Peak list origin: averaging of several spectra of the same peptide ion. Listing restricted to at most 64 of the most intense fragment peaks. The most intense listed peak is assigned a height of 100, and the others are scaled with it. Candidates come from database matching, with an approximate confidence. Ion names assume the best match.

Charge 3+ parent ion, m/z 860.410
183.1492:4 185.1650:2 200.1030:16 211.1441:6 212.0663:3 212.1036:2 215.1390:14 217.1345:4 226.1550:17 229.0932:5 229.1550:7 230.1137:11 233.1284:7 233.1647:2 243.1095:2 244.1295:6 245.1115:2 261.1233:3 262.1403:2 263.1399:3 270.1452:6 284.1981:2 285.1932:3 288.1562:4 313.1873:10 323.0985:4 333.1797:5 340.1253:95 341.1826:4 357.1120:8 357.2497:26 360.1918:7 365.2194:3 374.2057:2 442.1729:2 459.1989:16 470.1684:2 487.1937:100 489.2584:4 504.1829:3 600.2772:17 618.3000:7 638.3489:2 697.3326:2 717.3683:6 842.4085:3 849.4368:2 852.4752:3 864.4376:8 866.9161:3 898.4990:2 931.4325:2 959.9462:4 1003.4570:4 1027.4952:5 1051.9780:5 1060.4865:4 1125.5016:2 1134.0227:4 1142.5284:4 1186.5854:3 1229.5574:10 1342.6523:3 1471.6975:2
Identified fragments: 262.14 (y2+), 333.18 (y3+), 849.44 (y8+), 1186.59 (y11+), 1471.70 (y14+), 866.92 (y16++), 931.43 (y17++), 959.95 (y18++), 1003.46 (y19++), 1060.49 (y20++), 1134.02 (y21++), 200.10 (b2+), 313.19 (b3+), 244.13 (y2-H2O+), 245.11 (y2-NH3+), 1051.98 (y20-NH3++), 1125.50 (y21-NH3++), 285.19 (a3+)
Top candidate: (carb)-GVLFNSGEFNGLDHEAAFNAIADK - 90%
Backbone bonds with an ion: 12 of 23
Protein: Leucine--tRNA ligase (leuS, P07813)

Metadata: Sample organism: Escherichia coli. Dissociation method: HCD.